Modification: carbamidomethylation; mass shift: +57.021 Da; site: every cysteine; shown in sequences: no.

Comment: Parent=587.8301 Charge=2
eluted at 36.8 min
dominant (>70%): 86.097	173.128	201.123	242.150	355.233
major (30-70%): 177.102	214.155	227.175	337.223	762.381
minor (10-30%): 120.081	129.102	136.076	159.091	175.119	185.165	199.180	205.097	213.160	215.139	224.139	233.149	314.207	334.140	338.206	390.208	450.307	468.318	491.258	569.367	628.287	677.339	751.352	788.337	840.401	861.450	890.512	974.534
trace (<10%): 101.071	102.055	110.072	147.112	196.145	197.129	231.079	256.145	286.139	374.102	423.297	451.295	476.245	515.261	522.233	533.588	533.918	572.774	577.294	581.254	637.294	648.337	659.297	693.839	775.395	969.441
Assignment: TVIVNMAEVAK
How sure: 99%
Competing matches: none found
Modified residues: none | Error: +2.5 ppm | Explained intensity: 31% | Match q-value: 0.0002 | From protein: Eukaryotic translation initiation factor 5 (PSYICH_LOCUS3989, A0A9P0G539) | Organism: Psylliodes chrysocephalus | Neutral mass: 1173.646 Da | Residues the ladder does not order: T1-V2, M6-A10
Interpreted peaks:
173.128 → a2
86.097 → imm(L/I)
201.123 → b2
762.381 → y7
974.534 → y9
861.450 → y8
129.102 → y1-H2O
314.207 → b3
102.055 → imm(E)
147.112 → y1
648.337 → y6

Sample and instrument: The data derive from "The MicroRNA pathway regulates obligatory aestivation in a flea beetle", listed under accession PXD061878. Sample: Psylliodes chrysocephalus. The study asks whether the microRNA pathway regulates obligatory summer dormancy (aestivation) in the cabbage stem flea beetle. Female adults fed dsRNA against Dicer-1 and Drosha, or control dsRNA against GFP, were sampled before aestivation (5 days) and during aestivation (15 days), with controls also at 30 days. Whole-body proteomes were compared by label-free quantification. Experimental condition: material: whole body, adult females (pool of 4). Enzyme: trypsin. The peptide ions were fragmented by HCD; the mass spectrometer was Q Exactive.